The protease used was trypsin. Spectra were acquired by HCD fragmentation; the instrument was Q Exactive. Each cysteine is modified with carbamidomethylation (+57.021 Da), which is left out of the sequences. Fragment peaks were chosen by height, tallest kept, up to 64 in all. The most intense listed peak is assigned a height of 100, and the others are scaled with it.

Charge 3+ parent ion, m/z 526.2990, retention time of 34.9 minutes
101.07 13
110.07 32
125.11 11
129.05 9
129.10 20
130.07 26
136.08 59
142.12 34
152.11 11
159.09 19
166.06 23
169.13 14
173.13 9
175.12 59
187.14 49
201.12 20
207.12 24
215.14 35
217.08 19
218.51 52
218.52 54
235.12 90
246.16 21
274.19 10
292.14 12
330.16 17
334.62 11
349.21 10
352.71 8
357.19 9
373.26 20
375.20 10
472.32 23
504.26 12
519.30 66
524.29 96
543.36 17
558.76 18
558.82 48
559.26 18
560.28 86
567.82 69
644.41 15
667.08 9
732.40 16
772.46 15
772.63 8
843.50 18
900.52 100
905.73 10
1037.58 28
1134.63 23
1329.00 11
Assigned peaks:
175.12	y1 +R
274.19	y2 +V
373.26	y3 +V
472.32	y4 +V
543.36	y5 +A
644.41	y6 +T
772.46	y7 +Q
843.50	y8 +A
900.52	y9 +G
1037.58	y10 +H
519.30	y10^2+
1134.63	y11 +P
567.82	y11^2+
732.40	y14^2+ +TDI
215.14	b2 +LT
330.16	b3 +D
558.82	y11-H2O^2+
187.14	a2
207.12	internal-PH-CO
217.08	internal-TD
235.12	internal-PH
292.14	internal-PHG
101.07	Q immonium
110.07	H immonium
Top hit: LTDIPHGAQTAVVVR
Conf.: 0.99
Mods: none | Chemical formula: C69H117N21O21 | Theoretical neutral mass: 1575.8733 Da | Precursor error: +1.2 ppm | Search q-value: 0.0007 | Observed mass: 1575.875 Da | Residues whose order the peaks leave open: none